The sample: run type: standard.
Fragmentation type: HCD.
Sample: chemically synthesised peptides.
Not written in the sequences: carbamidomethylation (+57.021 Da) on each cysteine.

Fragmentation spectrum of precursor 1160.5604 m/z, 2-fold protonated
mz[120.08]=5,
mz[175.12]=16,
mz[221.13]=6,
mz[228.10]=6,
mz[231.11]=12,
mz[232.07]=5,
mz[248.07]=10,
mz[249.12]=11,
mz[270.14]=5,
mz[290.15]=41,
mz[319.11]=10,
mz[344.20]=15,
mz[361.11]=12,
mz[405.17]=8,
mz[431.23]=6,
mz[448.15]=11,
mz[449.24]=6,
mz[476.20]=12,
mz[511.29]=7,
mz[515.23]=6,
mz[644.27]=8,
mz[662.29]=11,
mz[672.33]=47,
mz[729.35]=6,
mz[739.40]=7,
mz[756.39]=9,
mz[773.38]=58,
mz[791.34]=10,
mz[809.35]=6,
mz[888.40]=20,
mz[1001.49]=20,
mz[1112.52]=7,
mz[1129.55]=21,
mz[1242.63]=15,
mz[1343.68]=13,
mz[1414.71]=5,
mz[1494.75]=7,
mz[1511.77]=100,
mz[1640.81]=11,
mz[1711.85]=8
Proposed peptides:
1) FTLSCAEPATLQLDTPVADDR: 99%
Modifications: only the fixed ones | Elemental formula: C99H158N26O36S | Share of listed intensity explained: 95% | Neutral mass: 2319.106 Da
Explained peaks: {"120.08": "imm(F)", "175.12": "y1+", "221.13": "a2+", "231.11": "b2-H2O+", "232.07": "CA internal", "248.07": "SC internal", "249.12": "b2+", "270.14": "PAT internal", "290.15": "y2+", "319.11": "SCA internal", "344.20": "b3-H2O+", "361.11": "CAE internal", "405.17": "y3+", "431.23": "b4-H2O+", "448.15": "SCAE internal", "449.24": "b4+", "476.20": "y4+", "511.29": "PATLQ internal", "662.29": "b6-H2O+", "672.33": "y6+", "756.39": "y14++", "773.38": "y7+", "791.34": "b7-H2O+", "809.35": "b7+", "888.40": "y8+", "1001.49": "y9+", "1112.52": "y10-NH3+", "1129.55": "y10+", "1242.63": "y11+", "1343.68": "y12+", "1414.71": "y13+", "1494.75": "y14-NH3+", "1511.77": "y14+", "1640.81": "y15+", "1711.85": "y16+"}